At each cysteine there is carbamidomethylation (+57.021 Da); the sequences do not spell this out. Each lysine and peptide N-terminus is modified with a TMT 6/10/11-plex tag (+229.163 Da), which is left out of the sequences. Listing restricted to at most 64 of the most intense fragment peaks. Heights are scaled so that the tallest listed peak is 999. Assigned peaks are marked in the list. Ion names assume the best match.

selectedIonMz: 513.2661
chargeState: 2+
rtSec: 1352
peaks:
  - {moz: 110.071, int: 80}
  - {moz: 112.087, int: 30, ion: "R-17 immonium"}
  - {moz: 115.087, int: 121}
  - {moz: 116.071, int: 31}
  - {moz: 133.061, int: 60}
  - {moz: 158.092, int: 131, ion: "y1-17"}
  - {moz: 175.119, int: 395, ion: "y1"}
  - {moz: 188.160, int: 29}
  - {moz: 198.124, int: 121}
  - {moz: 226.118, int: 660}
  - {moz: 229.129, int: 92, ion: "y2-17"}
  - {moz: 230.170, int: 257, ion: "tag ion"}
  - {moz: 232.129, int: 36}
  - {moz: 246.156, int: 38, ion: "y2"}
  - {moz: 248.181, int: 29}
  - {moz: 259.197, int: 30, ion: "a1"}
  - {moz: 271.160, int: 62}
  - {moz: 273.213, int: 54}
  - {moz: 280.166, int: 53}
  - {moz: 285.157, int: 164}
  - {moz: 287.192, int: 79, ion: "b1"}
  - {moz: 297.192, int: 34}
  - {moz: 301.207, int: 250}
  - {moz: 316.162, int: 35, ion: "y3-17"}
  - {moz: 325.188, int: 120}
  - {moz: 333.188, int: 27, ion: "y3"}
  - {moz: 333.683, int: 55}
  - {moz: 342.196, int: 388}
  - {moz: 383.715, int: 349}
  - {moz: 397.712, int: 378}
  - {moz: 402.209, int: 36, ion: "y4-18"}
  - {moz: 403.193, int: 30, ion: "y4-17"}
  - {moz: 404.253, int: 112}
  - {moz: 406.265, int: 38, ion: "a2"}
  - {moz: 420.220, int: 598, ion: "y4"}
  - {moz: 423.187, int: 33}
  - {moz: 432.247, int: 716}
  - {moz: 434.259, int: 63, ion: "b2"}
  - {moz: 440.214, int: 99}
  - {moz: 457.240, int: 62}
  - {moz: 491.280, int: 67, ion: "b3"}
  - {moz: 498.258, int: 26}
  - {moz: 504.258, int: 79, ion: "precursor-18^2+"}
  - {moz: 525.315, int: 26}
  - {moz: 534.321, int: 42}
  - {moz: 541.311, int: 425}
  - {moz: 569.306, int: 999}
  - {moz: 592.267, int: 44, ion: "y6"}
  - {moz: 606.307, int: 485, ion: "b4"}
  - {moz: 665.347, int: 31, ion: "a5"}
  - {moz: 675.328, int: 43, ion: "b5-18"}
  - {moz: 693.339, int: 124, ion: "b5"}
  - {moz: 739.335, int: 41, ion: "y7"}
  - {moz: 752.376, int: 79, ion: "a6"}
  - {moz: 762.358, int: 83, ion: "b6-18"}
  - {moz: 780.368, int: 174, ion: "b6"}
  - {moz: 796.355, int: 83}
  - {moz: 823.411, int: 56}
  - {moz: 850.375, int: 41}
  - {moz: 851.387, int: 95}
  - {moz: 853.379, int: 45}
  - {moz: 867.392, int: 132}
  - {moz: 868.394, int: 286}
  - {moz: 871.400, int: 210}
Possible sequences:
1) GFGDSSAR [high]
Elemental formula: C40[13C]4H69N12[15N]O15; Calculated mass: 1024.5141 Da; Neutral mass: 1024.518 Da; Residues the ladder does not order: none

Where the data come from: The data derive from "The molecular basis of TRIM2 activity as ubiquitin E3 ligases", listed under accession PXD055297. The study covers Homo sapiens and Mus musculus. The study identifies ubiquitination substrates of the E3 ligase TRIM2 with ubiquitin-specific proximity labelling and TMT proteomics in transfected HEK293-T cells, maps TMEM106B ubiquitination sites and interactors, and profiles the full proteome of wild type versus TRIM2/TRIM3 double knockout mouse stem cell-derived neurons. Sample conditions: method: TMT isobaric labelling, high pH reversed-phase fractionation, nanoLC-MS/MS DDA; fraction: fraction 7. For digestion, trypsin was used. Method used for fragmentation: HCD.